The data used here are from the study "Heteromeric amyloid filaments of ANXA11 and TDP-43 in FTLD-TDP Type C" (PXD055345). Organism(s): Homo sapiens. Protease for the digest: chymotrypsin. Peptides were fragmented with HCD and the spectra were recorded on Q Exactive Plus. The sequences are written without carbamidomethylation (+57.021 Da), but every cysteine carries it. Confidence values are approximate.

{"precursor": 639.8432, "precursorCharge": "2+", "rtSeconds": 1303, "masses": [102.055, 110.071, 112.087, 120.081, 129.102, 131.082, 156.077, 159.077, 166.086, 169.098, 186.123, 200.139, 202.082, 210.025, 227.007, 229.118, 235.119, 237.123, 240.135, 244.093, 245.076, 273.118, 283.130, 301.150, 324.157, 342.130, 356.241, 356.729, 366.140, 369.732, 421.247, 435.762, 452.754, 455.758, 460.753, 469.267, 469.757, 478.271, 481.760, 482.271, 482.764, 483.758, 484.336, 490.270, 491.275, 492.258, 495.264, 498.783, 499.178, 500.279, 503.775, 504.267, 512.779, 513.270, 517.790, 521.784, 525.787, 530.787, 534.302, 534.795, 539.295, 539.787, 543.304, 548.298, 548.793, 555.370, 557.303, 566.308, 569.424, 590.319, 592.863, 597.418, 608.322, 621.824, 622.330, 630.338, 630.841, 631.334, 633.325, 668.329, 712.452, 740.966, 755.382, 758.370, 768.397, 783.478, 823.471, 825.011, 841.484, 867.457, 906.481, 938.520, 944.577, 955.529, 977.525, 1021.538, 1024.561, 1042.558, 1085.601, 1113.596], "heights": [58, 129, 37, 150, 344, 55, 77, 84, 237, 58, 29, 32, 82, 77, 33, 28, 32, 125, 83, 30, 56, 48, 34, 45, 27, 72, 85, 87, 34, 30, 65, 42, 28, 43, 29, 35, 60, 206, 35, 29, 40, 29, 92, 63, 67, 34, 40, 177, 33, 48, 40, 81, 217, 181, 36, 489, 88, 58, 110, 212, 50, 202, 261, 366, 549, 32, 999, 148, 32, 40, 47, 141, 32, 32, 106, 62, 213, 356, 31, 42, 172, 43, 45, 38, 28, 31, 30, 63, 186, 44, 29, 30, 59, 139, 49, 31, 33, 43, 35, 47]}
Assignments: 166.09 y1 +F | 237.12 y2 +A | 324.16 y3 +S | 356.24 b3 +RKA | 484.34 b4 +K | 597.42 b5 +L | 712.45 b6 +D | 356.73 b6++ | 841.48 b7 +E | 421.25 b7++ | 955.53 b8 +N | 478.27 b8++ | 1042.56 b9 +S | 521.78 b9++ | 1113.60 b10 +A | 557.30 b10++ | 823.47 b7-H2O | 938.52 b8-NH3 | 469.27 b8-H2O++ | 469.76 b8-NH3++ | 1024.56 b9-H2O | 512.78 b9-H2O++ | 513.27 b9-NH3++ | 548.30 b10-H2O++ | 548.79 b10-NH3++ | 569.42 a5 | 1085.60 a10 | 630.84 parent-H2O++ | 631.33 parent-NH3++ | 131.08 int. SA-CO | 159.08 int. SA | 200.14 int. KA | 202.08 int. NS | 229.12 int. LD | 244.09 int. EN | 245.08 int. DE | 273.12 int. NSA | 102.06 immonium E | 112.09 immonium R-NH3 | 120.08 immonium F
Assignment: RKAKLDENSAF
Chance of being right: 99%
Other contenders: none found
Mods: none
Elemental formula: C55H91N17O18
Precursor error: -0.7 ppm
Share of listed intensity explained: 60%
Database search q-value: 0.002
Source protein: Spectrin alpha chain, non-erythrocytic 1 (SPTAN1, Q13813)
Observed mass: 1277.672 Da
Termini: one end was not made by the enzyme